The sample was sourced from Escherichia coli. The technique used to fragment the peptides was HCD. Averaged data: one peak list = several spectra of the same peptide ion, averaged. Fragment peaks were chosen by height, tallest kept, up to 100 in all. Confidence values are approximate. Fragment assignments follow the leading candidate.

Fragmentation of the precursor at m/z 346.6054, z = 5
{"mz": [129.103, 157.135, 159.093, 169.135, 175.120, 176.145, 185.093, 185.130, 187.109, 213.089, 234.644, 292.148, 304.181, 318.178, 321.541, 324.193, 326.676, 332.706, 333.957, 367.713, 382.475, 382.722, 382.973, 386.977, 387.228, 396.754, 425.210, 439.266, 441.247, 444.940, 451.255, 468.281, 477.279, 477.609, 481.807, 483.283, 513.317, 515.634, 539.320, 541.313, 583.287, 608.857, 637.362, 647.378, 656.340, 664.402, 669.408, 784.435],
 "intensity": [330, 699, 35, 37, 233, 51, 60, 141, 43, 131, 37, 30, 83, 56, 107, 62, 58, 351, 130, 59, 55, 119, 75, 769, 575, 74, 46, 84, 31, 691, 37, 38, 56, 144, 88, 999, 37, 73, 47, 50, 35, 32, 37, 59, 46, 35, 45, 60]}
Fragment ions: y12^3 = 483.283, a2 = 157.135, y11^3 = 444.940, y5^2 = 332.706, y1 = 175.120, b2 = 185.130, int PD = 213.089, y8^3 = 321.541, y8^2 = 481.807, y6^2 = 396.754, y13^3 = 515.634, y5-17^2 = 324.193, int PD-28 = 185.093, y5-17 = 647.378, b6-17^2 = 318.178, y9^2 = 539.320, y3 = 468.281, y3-17 = 451.255, y3^2 = 234.644, int PDVRD = 583.287, y5 = 664.402, y10-17^2 = 608.857
Candidates, best first:
#1 ALPDVRDGLKPVHRR: very high
Explained intensity: 57%; From protein: DNA gyrase subunit A (gyrA, P0AES4); Residues the ladder does not order: A1-L2, V5-R6, G8-L9, P11-V12, H13-R14